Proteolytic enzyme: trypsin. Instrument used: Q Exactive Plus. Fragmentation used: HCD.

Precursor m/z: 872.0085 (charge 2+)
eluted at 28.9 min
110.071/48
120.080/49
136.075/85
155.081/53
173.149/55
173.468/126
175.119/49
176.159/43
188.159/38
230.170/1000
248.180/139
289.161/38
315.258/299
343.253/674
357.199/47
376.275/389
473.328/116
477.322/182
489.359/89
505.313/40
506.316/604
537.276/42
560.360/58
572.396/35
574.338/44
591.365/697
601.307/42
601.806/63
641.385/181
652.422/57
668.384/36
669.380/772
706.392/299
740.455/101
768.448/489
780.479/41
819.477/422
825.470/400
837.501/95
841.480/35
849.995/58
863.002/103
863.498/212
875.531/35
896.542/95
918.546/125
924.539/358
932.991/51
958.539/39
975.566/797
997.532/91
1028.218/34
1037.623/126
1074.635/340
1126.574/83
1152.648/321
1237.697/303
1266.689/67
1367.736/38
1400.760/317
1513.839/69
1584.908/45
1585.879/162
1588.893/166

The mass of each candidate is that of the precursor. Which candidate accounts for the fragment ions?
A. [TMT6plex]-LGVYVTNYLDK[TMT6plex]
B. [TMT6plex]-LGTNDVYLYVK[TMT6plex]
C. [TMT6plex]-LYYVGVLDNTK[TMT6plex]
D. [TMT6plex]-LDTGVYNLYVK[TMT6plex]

Answer: C
The b and y ions that match come to 4 for A, 4 for B, 20 for C and 4 for D.

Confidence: very high
Ion assignments:
| m/z | ion |
|---|---|
| 376.275 | y1 |
| 477.322 | y2 |
| 591.365 | y3 |
| 706.392 | y4 |
| 819.477 | y5 |
| 918.546 | y6 |
| 975.566 | y7 |
| 1074.635 | y8 |
| 1237.697 | y9 |
| 1400.760 | y10 |
| 343.253 | b1 |
| 506.316 | b2 |
| 669.380 | b3 |
| 768.448 | b4 |
| 825.470 | b5 |
| 924.539 | b6 |
| 1037.623 | b7 |
| 1152.648 | b8 |
| 1266.689 | b9 |
| 1367.736 | b10 |
| 574.338 | y3-NH3 |
| 958.539 | y7-NH3 |
| 315.258 | a1 |
| 641.385 | a3 |
| 740.455 | a4 |
| 896.542 | a6 |
| 863.002 | prec-H2O^2 |
| 863.498 | prec-NH3^2 |
| 136.075 | imm. Y |
| 230.170 | tag ion |